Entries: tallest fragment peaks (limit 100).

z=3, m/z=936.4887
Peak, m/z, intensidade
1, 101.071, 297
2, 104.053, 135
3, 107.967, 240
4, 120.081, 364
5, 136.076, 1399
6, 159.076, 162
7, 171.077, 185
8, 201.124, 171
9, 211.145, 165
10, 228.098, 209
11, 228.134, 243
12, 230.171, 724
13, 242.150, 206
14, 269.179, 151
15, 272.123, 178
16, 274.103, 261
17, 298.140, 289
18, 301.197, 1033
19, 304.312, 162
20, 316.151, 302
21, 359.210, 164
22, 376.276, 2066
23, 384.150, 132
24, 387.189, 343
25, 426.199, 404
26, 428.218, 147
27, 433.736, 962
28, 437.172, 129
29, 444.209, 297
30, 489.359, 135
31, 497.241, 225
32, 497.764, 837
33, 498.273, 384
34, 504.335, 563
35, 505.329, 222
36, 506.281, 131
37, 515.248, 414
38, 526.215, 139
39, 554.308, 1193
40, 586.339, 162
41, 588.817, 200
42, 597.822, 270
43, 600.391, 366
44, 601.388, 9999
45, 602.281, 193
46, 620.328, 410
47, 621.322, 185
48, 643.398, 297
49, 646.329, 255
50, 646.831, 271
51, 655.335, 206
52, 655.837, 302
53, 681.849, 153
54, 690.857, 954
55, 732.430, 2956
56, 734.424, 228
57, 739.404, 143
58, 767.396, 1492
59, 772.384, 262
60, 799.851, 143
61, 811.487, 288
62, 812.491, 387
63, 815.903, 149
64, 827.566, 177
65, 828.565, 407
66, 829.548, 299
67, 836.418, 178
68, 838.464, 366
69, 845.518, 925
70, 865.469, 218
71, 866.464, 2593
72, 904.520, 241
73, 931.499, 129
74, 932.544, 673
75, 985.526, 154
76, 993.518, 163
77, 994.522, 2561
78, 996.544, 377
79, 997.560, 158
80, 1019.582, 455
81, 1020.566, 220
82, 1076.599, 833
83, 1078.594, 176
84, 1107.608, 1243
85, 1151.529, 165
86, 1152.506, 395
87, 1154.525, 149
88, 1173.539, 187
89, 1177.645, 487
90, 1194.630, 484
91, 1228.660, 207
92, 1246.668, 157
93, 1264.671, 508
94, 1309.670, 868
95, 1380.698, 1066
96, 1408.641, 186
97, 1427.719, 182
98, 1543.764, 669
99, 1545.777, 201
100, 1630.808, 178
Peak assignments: 101.071 Q immonium, 104.053 M immonium, 120.081 F immonium, 136.076 Y immonium, 159.076 internal TG, 201.124 internal LS, 228.134 internal VQ, 230.171 tag ion, 242.150 internal QL, 274.103 internal SDA, 298.140 internal LSD-H2O, 301.197 y3++, 316.151 internal LSD, 359.210 b1+, 376.276 y1+, 387.189 internal LSDA, 444.209 internal QLSD, 504.335 y2+, 506.281 b2+, 601.388 y3+, 620.328 b3+, 732.430 y4+, 739.404 a4+, 767.396 b4+, 838.464 a5+, 845.518 y5+, 866.464 b5+, 932.544 y6+, 994.522 b6+, 1019.582 y7+, 1076.599 y8+, 1107.608 b7+, 1177.645 y9+, 1194.630 b8+, 1246.668 y10-H2O+, 1264.671 y10+, 1309.670 b9+, 1380.698 b10+, 1543.764 b11+, 1630.808 b12+
Rank 1: [TMT6plex]-EFNFVQLSDAYSTGSSLMPQK[TMT6plex] 0.99
Mods: a TMT 6/10/11-plex tag on the N-terminus and a TMT 6/10/11-plex tag on K21 | Elemental formula: C120[13C]8H197N27[15N]2O39S | Calculated monoisotopic mass: 2806.4253 Da | Intensity explained: 70% | Cleavages seen: 20 of 20 | Protein: Argininosuccinate lyase (Asl, P20673) | Species: Rattus norvegicus | Observed mass: 2806.444 Da | Order taken from the database: none

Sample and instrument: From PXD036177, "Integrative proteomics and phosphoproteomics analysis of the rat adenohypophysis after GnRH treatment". Sample: Rattus norvegicus. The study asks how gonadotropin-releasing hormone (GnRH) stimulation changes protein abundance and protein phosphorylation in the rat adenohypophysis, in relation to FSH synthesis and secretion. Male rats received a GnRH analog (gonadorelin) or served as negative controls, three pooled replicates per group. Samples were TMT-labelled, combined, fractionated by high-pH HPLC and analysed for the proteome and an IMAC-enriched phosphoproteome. Experimental condition: material: adenohypophysis; multiplexed conditions: negative control and GnRH (gonadorelin) treated. Enzymatic digestion was performed using trypsin. Fragment spectra were generated by HCD and measured on Q Exactive HF.